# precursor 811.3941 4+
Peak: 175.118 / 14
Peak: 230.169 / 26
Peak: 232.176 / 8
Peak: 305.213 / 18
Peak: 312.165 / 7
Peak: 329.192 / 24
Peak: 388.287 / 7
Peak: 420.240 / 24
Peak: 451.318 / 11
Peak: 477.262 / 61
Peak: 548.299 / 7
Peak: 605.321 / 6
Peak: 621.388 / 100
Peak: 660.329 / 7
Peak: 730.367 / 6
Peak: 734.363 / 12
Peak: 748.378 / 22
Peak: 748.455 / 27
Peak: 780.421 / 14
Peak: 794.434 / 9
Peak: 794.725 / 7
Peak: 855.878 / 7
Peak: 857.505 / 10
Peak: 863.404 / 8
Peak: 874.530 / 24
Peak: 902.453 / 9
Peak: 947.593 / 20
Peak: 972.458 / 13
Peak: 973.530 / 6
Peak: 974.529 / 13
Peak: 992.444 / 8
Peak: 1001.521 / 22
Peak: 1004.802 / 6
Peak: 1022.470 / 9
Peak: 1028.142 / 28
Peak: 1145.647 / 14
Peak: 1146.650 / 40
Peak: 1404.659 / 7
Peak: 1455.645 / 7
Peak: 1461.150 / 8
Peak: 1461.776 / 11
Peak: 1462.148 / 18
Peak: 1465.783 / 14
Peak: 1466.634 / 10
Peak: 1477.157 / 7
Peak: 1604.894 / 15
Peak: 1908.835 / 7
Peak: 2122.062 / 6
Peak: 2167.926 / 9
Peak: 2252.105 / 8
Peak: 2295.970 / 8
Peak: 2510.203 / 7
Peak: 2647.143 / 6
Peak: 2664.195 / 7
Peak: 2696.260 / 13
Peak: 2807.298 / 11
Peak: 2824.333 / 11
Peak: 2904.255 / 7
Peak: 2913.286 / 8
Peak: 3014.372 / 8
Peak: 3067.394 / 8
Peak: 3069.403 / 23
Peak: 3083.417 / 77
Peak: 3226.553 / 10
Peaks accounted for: {"y3": 329.192, "b1": 420.240, "y6": 947.593, "intact tag": 305.213, "y1": 175.118, "b4": 734.363, "b5": 863.404, "b17": 2295.970, "b6": 992.444, "b2": 548.299, "b14": 1908.835, "y3-NH3": 312.165, "b3": 605.321, "y16": 2122.062}
Possible peptides: {"[TMTpro]-DQGEEEESSRQEAEEEEVSK[TMTpro]PGR": "high, 99%"}
Mods: a TMTpro tag on the N-terminus and a TMTpro tag on K20 | Monoisotopic mass: 3241.5468 Da | Intensity explained: 17% | Bonds covered: 11 of 22 | Species: Mus musculus | Observed mass: 3241.547 Da | Order not fixed by the main ion series: S8-E14, V18-K20, P21-G22

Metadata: The sample is from Mus musculus. Recorded for this sample: strain: C57BL/6J; genotype: wild type; mixed in run: ages 6, 15, 24 and 30 months. The digest was prepared with trypsin. Acquisition was done on Orbitrap Fusion Lumos.